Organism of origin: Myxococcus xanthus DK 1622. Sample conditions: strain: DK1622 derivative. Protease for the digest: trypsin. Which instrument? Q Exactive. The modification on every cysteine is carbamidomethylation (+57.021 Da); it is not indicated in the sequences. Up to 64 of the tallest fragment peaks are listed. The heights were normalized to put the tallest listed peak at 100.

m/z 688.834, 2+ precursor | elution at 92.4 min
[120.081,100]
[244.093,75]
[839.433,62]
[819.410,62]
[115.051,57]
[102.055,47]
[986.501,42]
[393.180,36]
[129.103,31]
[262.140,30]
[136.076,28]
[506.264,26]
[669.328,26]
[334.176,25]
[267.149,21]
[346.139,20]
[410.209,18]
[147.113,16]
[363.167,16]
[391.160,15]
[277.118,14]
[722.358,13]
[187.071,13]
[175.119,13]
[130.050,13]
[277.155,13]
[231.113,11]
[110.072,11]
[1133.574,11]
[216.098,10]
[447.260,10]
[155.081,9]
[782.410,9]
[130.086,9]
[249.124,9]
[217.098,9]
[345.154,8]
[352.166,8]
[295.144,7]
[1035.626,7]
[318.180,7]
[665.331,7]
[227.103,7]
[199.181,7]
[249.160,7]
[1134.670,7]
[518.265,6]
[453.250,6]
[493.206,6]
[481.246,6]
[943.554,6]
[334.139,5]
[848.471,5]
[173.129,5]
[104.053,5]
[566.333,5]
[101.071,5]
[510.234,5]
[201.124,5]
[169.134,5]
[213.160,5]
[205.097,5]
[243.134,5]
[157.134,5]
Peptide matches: {"GGEFFGLYLMDK": "99%"}
Modified residues: none
Elemental formula: C65H93N13O18S
Explained intensity: 73%
Bond coverage: 10 of 11
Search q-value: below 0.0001
Organism: Myxococcus xanthus
Measured neutral mass: 1375.653 Da
Residues the ladder does not order: none
Fragment ions: 102.055 imm E, 104.053 imm M, 115.051 b2, 120.081 imm F, 129.103 y1-H2O, 130.086 y1-NH3, 136.076 imm Y, 147.113 y1, 187.071 internal-GE, 205.097 internal-FG, 216.098 a3, 244.093 b3, 249.124 internal-EF-CO, 249.160 internal-LY-CO, 262.140 y2, 267.149 internal-FF-CO, 277.118 internal-EF, 277.155 internal-LY, 295.144 internal-FF, 318.180 internal-FGL, 334.139 internal-GEF, 334.176 internal-GLY, 352.166 internal-FFG, 363.167 a4, 391.160 b4, 393.180 y3, 447.260 internal-GLYL, 481.246 internal-FGLY, 506.264 y4, 669.328 y5, 782.410 y6, 839.433 y7, 986.501 y8, 1133.574 y9